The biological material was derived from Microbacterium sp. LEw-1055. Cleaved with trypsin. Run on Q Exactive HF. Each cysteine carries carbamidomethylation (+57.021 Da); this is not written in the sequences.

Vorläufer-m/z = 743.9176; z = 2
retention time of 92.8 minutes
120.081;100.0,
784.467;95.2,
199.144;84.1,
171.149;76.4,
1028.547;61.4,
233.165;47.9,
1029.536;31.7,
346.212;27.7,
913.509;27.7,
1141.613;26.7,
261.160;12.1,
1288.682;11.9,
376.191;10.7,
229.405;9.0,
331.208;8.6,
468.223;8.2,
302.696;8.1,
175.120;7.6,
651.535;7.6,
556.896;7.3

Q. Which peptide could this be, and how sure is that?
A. VVFLDEPTAALGVR
Estimated probability: 99%
Other candidates: none

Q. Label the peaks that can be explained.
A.
120.081 → Imm-F
784.467 → y_8
199.144 → b_2
171.149 → a_2
1028.547 → y_10
233.165 → internal FL-CO
346.212 → b_3
913.509 → y_9
1141.613 → y_11
261.160 → internal FL
1288.682 → y_12
331.208 → y_3
175.120 → y_1

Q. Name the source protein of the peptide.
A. Sugar ABC transporter ATP-binding protein (RSA3_02225, A0A147FBU6, Microbacterium testaceum), residues 173 to 186; it is shared, with other genes numbering 1.

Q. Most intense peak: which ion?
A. m/z: 120.081 | Ion: Imm-F | Description: the immonium ion of phenylalanine

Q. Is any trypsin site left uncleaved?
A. Zero missed sites.

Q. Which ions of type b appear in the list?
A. b2 and b3.